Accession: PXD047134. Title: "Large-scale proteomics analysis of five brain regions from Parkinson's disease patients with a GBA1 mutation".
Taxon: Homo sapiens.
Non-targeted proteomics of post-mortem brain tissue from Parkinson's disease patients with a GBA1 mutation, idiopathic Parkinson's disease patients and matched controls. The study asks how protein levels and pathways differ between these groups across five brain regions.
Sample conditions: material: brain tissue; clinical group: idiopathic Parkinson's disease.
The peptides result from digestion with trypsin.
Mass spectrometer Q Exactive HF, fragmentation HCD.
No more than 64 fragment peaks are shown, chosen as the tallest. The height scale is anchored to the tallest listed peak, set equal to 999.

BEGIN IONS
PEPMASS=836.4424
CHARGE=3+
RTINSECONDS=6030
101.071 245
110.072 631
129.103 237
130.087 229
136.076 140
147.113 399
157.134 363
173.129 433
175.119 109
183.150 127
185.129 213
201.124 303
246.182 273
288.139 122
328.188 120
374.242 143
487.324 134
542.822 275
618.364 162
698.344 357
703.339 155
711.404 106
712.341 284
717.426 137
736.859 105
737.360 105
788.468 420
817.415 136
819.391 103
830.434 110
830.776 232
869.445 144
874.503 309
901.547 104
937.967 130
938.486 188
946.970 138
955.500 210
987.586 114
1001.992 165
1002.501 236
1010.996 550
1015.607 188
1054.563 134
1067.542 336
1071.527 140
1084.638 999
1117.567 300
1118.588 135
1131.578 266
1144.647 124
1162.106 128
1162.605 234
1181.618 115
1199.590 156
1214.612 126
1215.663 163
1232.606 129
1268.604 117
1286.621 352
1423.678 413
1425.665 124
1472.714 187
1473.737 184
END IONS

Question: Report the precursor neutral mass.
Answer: By the relation M = (m/z − 1.00728) × 3, M is 2506.305 Da.

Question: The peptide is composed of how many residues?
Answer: Number of residues: 23.

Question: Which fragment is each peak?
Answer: 147.113 y1 | 246.182 y2 | 374.242 y3 | 487.324 y4 | 874.503 y8 | 987.586 y9 | 1084.638 y10 | 542.822 y10^2 | 1162.106 y21^2 | 185.129 b2 | 288.139 b3 | 1071.527 b10 | 1199.590 b11 | 1286.621 b12 | 1423.678 b13 | 712.341 b13^2 | 817.415 b15^2 | 946.970 b18^2 | 1010.996 b19^2 | 1067.542 b20^2 | 1131.578 b21^2 | 129.103 y1-18 | 130.087 y1-17 | 1268.604 b12-18 | 703.339 b13-18^2 | 937.967 b18-18^2 | 1001.992 b19-18^2 | 157.134 a2 | 830.434 parent-18^3 | 173.129 int(LS-28) | 201.124 int(LS) | 101.071 Imm-Q | 110.072 Imm-H | 830.776 parent-18^3 M+1 | 1002.501 b19-18^2 M+1 | 1162.605 y21^2 M+1

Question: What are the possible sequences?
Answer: ALCAEADRLQQSHPLSATQIQVK
Estimated confidence: 0.99

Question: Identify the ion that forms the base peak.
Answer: m/z: 1084.638 | Ion: y10 | Description: the last 10 residues (PLSATQIQVK), charge 1+